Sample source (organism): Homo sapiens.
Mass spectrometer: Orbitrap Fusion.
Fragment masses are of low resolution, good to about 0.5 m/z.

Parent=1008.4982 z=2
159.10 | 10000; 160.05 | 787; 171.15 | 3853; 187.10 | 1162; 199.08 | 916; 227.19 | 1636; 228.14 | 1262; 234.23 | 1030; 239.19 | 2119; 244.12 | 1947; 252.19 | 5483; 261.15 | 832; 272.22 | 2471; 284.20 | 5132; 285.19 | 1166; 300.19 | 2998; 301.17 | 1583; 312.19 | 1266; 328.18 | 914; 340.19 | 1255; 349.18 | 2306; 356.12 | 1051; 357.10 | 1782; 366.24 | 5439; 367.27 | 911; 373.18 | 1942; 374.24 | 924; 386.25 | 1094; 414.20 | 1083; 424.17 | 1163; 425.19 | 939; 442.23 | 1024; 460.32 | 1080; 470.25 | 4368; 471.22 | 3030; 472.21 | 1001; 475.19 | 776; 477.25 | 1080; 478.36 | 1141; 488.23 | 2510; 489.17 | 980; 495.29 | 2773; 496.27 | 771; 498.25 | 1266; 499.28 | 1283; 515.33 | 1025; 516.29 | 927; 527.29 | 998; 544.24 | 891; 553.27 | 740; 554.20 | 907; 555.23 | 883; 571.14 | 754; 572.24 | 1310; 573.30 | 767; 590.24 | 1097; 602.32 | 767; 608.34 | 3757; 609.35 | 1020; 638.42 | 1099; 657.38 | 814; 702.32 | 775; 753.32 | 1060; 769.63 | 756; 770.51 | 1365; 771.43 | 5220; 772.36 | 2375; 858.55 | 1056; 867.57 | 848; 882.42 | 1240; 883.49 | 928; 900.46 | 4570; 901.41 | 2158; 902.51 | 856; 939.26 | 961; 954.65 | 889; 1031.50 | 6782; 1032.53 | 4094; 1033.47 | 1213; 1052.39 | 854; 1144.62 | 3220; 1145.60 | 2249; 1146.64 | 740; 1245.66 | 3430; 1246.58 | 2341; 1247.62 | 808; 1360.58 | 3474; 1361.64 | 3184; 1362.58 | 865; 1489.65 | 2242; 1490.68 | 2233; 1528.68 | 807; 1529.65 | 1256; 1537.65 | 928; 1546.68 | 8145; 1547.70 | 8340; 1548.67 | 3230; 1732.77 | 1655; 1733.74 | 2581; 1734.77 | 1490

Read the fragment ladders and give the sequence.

The 2+ precursor at m/z 1008.4982 corresponds to a neutral mass of 2014.982 Da.

Take water plus a proton (19.018) as the start and read the y series from the C-terminus:
y? 252.19: +233.17 = a gap, left open
y? 366.24: +114.05 = N
y? 495.29: +129.05 = E
y? 608.34: +113.05 = L/I
y? 900.46: +292.12 = perhaps E + Y (order unknown)
y? 1031.50: +131.04 = M
y? 1144.62: +113.12 = L/I
y? 1245.66: +101.04 = T
y? 1360.58: +114.92 = D
y? 1489.65: +129.07 = E
y? 1546.68: +57.03 = G
y? 1732.77: +186.09 = W
Remaining mass between the last y ion and MH+: 283.22 = perhaps P + W (order unknown)

Start at 1.007 (a proton) and follow the b series from the N-terminus:
b2 171.15: +170.14 = perhaps A + V, or G + L/I (order unknown)
b3 284.20: +113.05 = L/I
b4 470.25: +186.05 = W
b5 527.29: +57.04 = G

Reading, N- to C-terminus: (170.14 Da)LWGEDTLM(292.12 Da)LEN(233.17 Da) (unresolved stretches are given as masses). Mass does not tell L from I, so L stands for either.

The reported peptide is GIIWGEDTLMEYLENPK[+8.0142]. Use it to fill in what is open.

Gap 170.14 -> GI (170.106)
Gap 292.12 -> EY (292.106)
Gap 233.17 -> PK[+8.0142] (233.162)
Its calculated mass is 2014.980 Da, and the precursor gives 2014.982.

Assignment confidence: secure
Ion assignments: 159.10 imm W | 1547.70 y13 isotope | 1546.68 y13 | 1031.50 y8 | 252.19 y2 | 366.24 y3 | 771.43 y6 or b7 | 284.20 b3 | 900.46 y7 | 470.25 b4 | 1032.53 y8 isotope | 171.15 b2 | 608.34 y5 | 1360.58 y11 | 1245.66 y10 | 1144.62 y9 | 1361.64 y11 isotope | 495.29 y4 | 1246.58 y10 isotope | 349.18 y3-NH3 | 1145.60 y9 isotope | 1489.65 y12 | 1490.68 y12 isotope | 901.41 y7 isotope | 1732.77 y14 | 499.28 a5 | 882.42 y7-H2O | 638.42 b6-H2O | 477.25 y4-H2O | 753.32 b7-H2O or y6-H2O | 234.23 y2-H2O | 442.23 a4 | 609.35 y5 isotope | 527.29 b5 | 367.27 y3 isotope | 1528.68 y13-H2O | 496.27 y4 isotope